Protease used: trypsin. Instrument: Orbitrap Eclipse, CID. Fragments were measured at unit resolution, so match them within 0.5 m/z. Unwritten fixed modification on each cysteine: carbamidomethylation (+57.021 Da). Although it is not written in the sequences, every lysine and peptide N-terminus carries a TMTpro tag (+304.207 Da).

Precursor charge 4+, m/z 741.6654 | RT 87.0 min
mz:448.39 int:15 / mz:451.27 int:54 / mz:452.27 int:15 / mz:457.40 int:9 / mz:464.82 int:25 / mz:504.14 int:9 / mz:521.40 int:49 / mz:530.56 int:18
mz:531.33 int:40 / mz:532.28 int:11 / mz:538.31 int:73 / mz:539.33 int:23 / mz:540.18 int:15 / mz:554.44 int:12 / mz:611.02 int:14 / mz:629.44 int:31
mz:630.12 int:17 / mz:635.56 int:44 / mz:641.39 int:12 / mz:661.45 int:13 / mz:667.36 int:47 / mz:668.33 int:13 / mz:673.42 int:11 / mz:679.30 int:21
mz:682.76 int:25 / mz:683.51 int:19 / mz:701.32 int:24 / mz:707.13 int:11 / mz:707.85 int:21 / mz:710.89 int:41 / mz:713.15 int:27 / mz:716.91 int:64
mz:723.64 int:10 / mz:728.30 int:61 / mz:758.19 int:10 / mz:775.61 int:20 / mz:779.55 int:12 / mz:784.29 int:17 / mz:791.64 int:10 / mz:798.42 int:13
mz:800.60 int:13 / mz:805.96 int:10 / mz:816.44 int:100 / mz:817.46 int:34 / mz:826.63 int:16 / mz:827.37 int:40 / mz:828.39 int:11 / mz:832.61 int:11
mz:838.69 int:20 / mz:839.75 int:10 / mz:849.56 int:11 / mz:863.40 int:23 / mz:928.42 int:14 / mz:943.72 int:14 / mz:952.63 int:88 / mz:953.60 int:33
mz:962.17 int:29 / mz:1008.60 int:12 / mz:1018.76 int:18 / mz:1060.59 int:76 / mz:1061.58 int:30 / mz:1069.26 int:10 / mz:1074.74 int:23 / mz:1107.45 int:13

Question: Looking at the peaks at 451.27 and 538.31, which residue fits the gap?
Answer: The interval measures 87.04 and matches serine (S), residue mass 87.03.

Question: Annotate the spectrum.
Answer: 816.44 is b5; 952.63 is y14(2+); 1060.59 is b7; 538.31 is y2; 451.27 is y1; 521.40 is y6(2+); 667.36 is y3; 531.33 is b2; 827.37 is y4; 817.46 is b5 M+1; 1061.58 is b7 M+1; 962.17 is b15(2+); 464.82 is y5(2+); 1074.74 is y16(2+); 539.33 is y2 M+1; 707.85 is b10(2+); 775.61 is y11(2+); 1018.76 is b16(2+); 452.27 is y1 M+1; 928.42 is y5; 798.42 is b5-18; 668.33 is y3 M+1; 800.60 is b12(2+); 828.39 is y4 M+1; 532.28 is b2 M+1; 1069.26 is b17(2+)

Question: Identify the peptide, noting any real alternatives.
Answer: IIPSTPFPQEGQPLILTCESK (99%)

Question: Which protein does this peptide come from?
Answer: Cell adhesion molecule 2 (CADM2, Q8N3J6), residues 231 to 251.